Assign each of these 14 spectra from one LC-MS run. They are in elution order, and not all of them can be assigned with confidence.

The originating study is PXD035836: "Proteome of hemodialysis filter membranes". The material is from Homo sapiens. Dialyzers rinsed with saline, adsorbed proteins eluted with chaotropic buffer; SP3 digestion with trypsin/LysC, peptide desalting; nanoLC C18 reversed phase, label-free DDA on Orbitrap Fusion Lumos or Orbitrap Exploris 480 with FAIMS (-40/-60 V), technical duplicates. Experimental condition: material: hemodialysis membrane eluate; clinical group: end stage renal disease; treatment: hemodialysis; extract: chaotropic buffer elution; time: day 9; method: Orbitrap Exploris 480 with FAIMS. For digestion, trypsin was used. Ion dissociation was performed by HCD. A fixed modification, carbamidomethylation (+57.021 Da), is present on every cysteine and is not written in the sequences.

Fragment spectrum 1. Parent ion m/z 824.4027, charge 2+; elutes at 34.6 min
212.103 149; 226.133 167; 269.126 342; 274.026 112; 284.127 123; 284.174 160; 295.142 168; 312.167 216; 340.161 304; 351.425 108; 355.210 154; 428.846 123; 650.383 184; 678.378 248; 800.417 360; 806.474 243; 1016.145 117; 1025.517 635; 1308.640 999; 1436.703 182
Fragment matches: 212.10 b2 | 269.13 b3 | 284.13 int. PGE | 312.17 y3-NH3 | 340.16 b4 | 800.42 y7 | 1025.52 y9 | 1308.64 y12 | 1436.70 y14
Ranking:
- PNGAPGEPQPCLTGPR (probable)
PTMs: only the fixed ones; Explained intensity: 65%; Bonds covered: 5 of 15

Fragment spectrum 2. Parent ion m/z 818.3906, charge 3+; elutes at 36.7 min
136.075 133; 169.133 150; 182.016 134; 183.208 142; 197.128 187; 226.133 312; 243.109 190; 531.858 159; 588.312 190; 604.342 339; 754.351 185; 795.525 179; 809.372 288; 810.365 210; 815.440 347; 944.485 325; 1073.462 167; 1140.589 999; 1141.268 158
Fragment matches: 169.13 int. PV-CO | 197.13 int. PV | 243.11 b2 | 588.31 y5 | 815.44 y8 | 944.49 y9 | 1140.59 y11
Ranking:
- NQANACQQQQAAPVEGVAGEQRV (uncertain)

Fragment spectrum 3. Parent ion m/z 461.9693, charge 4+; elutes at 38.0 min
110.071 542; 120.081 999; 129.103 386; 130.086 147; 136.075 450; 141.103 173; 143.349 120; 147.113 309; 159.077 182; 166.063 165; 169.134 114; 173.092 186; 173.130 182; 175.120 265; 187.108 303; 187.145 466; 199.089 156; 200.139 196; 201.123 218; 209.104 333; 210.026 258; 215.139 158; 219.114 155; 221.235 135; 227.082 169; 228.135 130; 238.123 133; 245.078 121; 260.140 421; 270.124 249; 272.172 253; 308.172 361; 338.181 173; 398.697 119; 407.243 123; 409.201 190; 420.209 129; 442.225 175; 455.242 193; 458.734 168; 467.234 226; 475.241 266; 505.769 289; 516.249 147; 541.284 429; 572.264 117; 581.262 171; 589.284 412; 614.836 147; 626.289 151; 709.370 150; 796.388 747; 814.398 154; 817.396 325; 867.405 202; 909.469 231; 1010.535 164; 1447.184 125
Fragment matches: 110.07 immonium H | 136.08 immonium Y | 175.12 y1 | 200.14 a2 | 228.14 b2 | 238.12 y3(2+) | 338.18 y2 | 409.20 y6(2+) | 458.73 y7(2+) | 475.24 y3 | 516.25 y8(2+) | 572.26 y4-NH3 | 589.28 y4 | 817.40 y6
Ranking:
- NLDRDAEDVDLNHYR (secure)
PTMs: none; Explained intensity: 25%; Bonds covered: 8 of 14

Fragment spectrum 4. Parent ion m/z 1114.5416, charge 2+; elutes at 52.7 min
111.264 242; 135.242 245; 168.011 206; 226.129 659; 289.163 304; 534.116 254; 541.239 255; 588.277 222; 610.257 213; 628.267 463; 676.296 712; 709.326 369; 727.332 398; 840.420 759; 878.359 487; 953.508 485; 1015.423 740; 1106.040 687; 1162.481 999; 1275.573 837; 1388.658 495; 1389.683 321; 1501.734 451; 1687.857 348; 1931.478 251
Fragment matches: 289.16 y2 | 541.24 b5 | 610.26 b6-H2O | 628.27 b6 | 676.30 y6 | 709.33 b7-H2O | 727.33 b7 | 840.42 b8 | 878.36 y8 | 953.51 b9 | 1015.42 y9 | 1106.04 prec-NH3(2+) | 1162.48 y10 | 1275.57 y11 | 1388.66 y12 | 1501.73 y13 | 1687.86 y15
Ranking:
- STQSHSVLILFHSDNSGENR (secure)
PTMs: none; Explained intensity: 79%; Bonds covered: 10 of 19

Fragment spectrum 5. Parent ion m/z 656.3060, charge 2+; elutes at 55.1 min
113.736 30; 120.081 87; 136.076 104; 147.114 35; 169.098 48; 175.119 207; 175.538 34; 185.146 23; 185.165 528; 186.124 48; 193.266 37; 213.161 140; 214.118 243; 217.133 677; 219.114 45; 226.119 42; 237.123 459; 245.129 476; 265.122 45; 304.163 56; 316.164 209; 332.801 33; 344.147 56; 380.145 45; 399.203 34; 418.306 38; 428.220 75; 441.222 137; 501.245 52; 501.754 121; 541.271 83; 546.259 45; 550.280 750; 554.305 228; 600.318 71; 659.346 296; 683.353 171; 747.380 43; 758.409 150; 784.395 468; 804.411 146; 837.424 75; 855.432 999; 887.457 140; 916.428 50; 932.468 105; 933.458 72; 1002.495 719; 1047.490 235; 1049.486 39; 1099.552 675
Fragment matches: 120.08 immonium F | 136.08 immonium Y | 175.12 y1 | 237.12 a2 | 265.12 b2 | 380.15 b3 | 501.25 y3 | 600.32 y4 | 747.38 y5 | 804.41 y6 | 932.47 y7 | 1047.49 y8
Ranking:
- TYDQGFVYYR (probable)
PTMs: none; Explained intensity: 16%; Bonds covered: 7 of 9

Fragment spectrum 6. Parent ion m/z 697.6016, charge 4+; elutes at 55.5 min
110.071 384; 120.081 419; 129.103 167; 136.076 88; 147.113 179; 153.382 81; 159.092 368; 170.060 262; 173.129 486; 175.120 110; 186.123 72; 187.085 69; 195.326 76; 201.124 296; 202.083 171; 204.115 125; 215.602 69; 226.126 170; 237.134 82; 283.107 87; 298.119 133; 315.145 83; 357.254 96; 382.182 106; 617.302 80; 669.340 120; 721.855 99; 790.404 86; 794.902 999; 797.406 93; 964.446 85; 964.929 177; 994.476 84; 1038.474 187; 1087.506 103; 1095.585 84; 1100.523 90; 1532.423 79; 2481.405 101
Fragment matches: 110.07 immonium H | 129.10 y1-H2O | 147.11 y1 | 173.13 a2 | 201.12 b2 | 202.08 int. SN | 357.25 y3 | 794.90 y13(2+) | 994.48 y17(2+) | 1087.51 b20(2+) | 1095.59 y9 | 1100.52 b11
Ranking:
- SLLSNVEGDNAVPMQHNNRPT[Formyl]QPLK (outside chance)

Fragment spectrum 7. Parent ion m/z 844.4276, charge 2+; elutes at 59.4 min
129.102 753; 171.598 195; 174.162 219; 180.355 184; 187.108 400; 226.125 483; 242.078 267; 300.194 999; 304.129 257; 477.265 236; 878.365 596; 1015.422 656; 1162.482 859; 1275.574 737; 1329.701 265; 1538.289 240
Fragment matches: 187.11 b2 | 300.19 b3 | 878.37 y8 | 1015.42 y9 | 1162.48 y10 | 1275.57 y11
Ranking:
- SVLILFHSDNSGENR (probable)
PTMs: none; Explained intensity: 58%; Bonds covered: 6 of 14

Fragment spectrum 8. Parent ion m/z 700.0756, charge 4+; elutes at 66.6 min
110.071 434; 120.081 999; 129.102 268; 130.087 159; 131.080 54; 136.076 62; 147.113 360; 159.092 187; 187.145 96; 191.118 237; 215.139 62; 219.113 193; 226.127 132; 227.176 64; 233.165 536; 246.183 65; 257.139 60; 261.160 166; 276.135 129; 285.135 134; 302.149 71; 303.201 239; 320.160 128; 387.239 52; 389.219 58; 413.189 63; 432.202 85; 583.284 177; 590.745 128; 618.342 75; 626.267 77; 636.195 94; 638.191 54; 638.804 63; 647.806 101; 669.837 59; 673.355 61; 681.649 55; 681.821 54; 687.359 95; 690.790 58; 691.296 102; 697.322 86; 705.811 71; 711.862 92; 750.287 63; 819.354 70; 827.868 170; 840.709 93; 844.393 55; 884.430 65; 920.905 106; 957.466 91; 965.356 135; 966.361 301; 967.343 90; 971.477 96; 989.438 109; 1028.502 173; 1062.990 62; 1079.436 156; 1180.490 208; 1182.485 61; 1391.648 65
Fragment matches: 110.07 immonium H | 120.08 immonium F | 129.10 y1-H2O | 130.09 y1-NH3 | 147.11 y1 | 159.09 immonium W | 233.17 a2 | 246.18 y2 | 257.14 int. FH-CO | 261.16 b2 | 276.14 int. FQ | 285.14 int. FH | 303.20 y3 | 389.22 b3 | 432.20 y12(3+) | 583.28 y11(2+) | 618.34 y6 | 638.80 y12-H2O(2+) | 647.81 y12(2+) | 673.36 b5 | 819.35 y16-NH3(2+) | 827.87 y16(2+) | 884.43 y8 | 920.91 y17(2+) | 957.47 b7 | 971.48 y9 | 989.44 y18(2+) | 1028.50 y10 | 1062.99 y19(2+)
Ranking:
- LFQFHFHWGSTN[Deamidated]EHGSEHTVDGVK (probable)
PTMs: deamidation on N12; Explained intensity: 60%; Bonds covered: 15 of 23

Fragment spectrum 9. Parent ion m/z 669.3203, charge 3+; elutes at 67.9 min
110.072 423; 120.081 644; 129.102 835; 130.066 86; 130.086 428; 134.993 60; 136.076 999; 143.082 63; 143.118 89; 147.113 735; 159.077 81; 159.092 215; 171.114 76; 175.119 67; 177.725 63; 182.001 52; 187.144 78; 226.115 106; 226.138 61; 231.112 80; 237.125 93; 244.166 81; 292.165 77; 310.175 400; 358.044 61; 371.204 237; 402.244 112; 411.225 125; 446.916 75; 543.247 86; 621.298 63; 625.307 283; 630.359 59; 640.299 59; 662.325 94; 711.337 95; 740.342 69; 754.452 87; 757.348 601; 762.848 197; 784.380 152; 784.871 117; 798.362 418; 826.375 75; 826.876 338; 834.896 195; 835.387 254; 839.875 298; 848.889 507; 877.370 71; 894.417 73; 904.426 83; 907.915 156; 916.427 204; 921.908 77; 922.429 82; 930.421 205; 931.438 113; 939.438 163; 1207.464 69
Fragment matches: 120.08 b2-NH3(2+) | 129.10 y1-H2O | 130.09 y1-NH3 | 136.08 immonium Y | 147.11 y1 | 159.09 immonium W | 292.17 y2-H2O | 310.18 y2 | 371.20 b3 | 411.23 y3 | 543.25 b5 | 625.31 y9(2+) | 757.35 b7 | 762.85 b12(2+) | 798.36 b13(2+) | 839.88 b14-H2O(2+) | 848.89 b14(2+) | 904.43 b8 | 916.43 y15-H2O(2+) | 921.91 b15-NH3(2+) | 922.43 y7-NH3 | 930.42 b15(2+)
Ranking:
- RVDGS[Formyl]VDFYRDWATYK (probable)
PTMs: formylation on S5; Explained intensity: 65%; Bonds covered: 8 of 15

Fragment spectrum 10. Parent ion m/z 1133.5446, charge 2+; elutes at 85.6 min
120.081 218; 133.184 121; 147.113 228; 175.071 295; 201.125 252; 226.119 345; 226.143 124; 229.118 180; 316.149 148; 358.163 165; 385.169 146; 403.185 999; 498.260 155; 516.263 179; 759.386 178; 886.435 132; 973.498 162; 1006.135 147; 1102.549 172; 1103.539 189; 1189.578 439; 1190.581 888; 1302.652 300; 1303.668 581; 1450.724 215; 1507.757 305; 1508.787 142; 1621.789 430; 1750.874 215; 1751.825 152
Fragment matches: 120.08 immonium F | 147.11 y1 | 175.07 b2 | 201.13 int. SI | 229.12 int. ID | 316.15 int. SID | 358.16 int. DIE | 385.17 b4-H2O | 403.19 b4 | 498.26 b5-H2O | 516.26 b5 | 973.50 y8 | 1102.55 y9 | 1189.58 y10 | 1302.65 y11 | 1621.79 y14
Ranking:
- SSIDIEN[Deamidated]GFISESQYTYALK (outside chance)
- SSIDIENGFISESQ[Deamidated]YTYALK (outside chance)

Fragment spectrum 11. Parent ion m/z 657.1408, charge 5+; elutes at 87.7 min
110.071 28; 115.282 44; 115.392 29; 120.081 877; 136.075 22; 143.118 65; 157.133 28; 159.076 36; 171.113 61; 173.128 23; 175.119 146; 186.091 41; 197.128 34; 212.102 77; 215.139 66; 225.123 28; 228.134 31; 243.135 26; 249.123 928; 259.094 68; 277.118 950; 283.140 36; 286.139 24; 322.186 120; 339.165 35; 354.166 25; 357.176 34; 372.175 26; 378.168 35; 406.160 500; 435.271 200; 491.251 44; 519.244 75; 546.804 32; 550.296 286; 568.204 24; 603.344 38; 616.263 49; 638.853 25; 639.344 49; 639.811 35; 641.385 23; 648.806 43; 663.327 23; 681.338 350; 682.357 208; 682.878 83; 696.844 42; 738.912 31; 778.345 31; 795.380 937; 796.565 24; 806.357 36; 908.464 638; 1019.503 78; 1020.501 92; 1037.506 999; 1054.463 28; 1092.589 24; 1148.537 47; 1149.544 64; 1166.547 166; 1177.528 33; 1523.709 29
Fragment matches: 110.07 immonium H | 143.12 a2 | 171.11 b2 | 175.12 y1 | 286.14 b3 | 339.17 b4-H2O | 357.18 b4 | 546.80 y9(2+) | 603.34 y10(2+) | 638.85 y11(2+) | 696.84 b14(2+) | 738.91 y13(2+) | 1092.59 y9 | 1523.71 b15
Ranking:
- VADALTNAVAHVDDMPNALSALSDLHAH[Oxidation]KLR (outside chance)
- VADALTNAVAHVDDMPNALSALSDLH[Oxidation]AHKLR (outside chance)

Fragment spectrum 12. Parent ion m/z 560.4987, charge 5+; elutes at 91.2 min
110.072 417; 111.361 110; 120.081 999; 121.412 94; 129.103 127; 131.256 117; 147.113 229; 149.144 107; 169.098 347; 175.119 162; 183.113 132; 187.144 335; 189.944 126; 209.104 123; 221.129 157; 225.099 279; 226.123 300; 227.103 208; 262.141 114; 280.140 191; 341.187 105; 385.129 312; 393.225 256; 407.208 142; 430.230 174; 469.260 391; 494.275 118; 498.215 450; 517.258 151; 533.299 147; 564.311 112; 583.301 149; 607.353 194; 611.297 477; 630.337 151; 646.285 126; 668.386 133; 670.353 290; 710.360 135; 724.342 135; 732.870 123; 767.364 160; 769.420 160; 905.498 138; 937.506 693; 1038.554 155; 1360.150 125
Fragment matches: 110.07 immonium H | 120.08 immonium F | 129.10 y1-H2O | 147.11 y1 | 169.10 int. PA | 209.10 int. AH | 225.10 b2 | 262.14 y2 | 280.14 int. AAH | 385.13 b3 | 393.23 int. LAAH | 469.26 y9(2+) | 498.22 b4 | 533.30 y5 | 583.30 a5 | 611.30 b5 | 670.35 y6 | 710.36 b6 | 732.87 y14-H2O(2+) | 769.42 y7 | 937.51 y9 | 1038.55 y10
Ranking:
- SHCLLVTLAAHLPAEFTPAVHASLDK (probable)
PTMs: only the fixed ones; Explained intensity: 63%; Bonds covered: 12 of 25

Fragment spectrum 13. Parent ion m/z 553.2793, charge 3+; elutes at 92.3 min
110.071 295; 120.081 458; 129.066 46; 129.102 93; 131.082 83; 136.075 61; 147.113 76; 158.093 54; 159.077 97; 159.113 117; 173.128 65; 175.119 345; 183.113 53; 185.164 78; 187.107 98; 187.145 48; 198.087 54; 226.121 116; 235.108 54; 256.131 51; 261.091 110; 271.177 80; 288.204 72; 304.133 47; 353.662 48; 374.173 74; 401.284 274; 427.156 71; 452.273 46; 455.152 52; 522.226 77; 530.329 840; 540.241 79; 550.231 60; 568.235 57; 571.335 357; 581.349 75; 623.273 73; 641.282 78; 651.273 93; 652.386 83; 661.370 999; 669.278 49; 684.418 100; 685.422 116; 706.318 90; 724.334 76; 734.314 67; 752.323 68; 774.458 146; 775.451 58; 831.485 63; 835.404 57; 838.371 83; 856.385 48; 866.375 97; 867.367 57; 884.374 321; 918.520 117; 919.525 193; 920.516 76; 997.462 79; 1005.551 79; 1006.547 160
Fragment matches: 110.07 immonium H | 158.09 y1-NH3 | 175.12 y1 | 261.09 int. ME | 271.18 y2-NH3 | 288.20 y2 | 374.17 int. IME | 401.28 y3 | 427.16 a4 | 455.15 b4 | 530.33 y4 | 540.24 a5 | 550.23 b5-H2O | 568.24 b5 | 651.27 b6-H2O | 661.37 y5 | 669.28 b6 | 752.32 b7-H2O | 774.46 y6 | 884.37 b8 | 997.46 b9
Ranking:
- DS[Formyl]HSLTTNIMEILR (outside chance)
- DSHS[Formyl]LTTNIMEILR (outside chance)
- DSHSLT[Formyl]TNIMEILR (outside chance)
- DSHSLTT[Formyl]NIMEILR (outside chance)

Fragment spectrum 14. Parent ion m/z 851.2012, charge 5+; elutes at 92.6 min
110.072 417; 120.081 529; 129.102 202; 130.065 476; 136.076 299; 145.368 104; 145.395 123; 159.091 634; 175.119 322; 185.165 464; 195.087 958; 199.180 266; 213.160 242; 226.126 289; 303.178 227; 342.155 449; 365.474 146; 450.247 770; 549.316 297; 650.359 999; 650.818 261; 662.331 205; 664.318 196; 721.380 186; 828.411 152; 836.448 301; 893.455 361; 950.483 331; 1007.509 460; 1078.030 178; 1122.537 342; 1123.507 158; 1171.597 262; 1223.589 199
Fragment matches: 110.07 immonium H | 120.08 immonium F | 136.08 immonium Y | 159.09 immonium W | 175.12 y1 | 185.17 int. VL-CO | 213.16 int. VL | 303.18 y2 | 450.25 y3 | 549.32 y4 | 650.36 y5 | 836.45 y6 | 893.46 y7 | 950.48 y8 | 1007.51 y9 | 1122.54 y10 | 1223.59 y11
Ranking:
- GYFLSGWHTIYLPDCRPLTVLCDM[Oxidation]DTDGGGWTVFQR selected as M+2 (uncertain)
- GYFLSGW[Oxidation]HTIYLPDCRPLTVLCDMDTDGGGWTVFQR selected as M+2 (outside chance)
- GYFLSGWHTIYLP[Oxidation]DCRPLTVLCDMDTDGGGWTVFQR selected as M+2 (outside chance)
- GYFLSGWHTIYLPDCRP[Oxidation]LTVLCDMDTDGGGWTVFQR selected as M+2 (outside chance)